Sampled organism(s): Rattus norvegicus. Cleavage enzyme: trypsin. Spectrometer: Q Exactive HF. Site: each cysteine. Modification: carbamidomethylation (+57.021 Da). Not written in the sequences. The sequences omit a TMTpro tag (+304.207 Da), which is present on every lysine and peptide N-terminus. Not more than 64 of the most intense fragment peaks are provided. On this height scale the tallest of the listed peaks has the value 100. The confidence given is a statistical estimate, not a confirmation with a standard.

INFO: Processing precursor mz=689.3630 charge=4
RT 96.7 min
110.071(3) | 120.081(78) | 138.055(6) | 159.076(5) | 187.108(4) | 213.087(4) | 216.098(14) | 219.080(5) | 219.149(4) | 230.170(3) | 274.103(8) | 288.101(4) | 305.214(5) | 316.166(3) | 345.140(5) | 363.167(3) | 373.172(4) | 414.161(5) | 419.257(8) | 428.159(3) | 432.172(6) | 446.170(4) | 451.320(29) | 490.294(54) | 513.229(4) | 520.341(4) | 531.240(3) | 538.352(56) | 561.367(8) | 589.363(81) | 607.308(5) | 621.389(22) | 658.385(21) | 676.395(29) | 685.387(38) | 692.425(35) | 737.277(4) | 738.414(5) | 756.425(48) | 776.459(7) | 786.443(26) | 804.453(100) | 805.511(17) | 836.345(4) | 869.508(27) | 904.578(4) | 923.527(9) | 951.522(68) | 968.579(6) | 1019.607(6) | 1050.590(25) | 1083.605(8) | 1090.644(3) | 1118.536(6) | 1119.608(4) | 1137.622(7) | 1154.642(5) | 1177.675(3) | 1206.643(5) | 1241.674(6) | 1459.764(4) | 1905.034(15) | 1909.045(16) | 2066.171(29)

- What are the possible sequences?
  NAVSQFVSSMSASADVLAM[Oxidation]SK
P(correct): 99%

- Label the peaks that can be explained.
  804.453 b5 | 589.363 b3 | 120.081 F immonium | 951.522 b6 | 538.352 y2 | 490.294 b2 | 756.425 y4 | 685.387 y3 | 692.425 y4-64 | 451.320 y1 | 676.395 b4 | 869.508 y5 | 786.443 b5-18 | 1050.590 b7 | 621.389 y3-64 | 658.385 b4-18 | 805.511 y5-64 | 216.098 internal SQ | 923.527 a6 | 561.367 a3 | 274.103 internal SAD | 419.257 b1 | 1083.605 y7 | 1137.622 b8 | 776.459 a5 | 1019.607 y7-64 | 968.579 y6 | 1241.674 y9 | 305.214 cleaved tag | 219.080 internal SM | 1154.642 y8 | 1206.643 b9-18 | 738.414 y4-18 | 345.140 internal ASAD | 159.076 internal SA | 904.578 y6-64 | 187.108 internal VS | 520.341 y2-18 | 373.172 internal SADV | 1119.608 b8-18 | 1177.675 y9-64 | 363.167 internal SQF | 1090.644 y8-64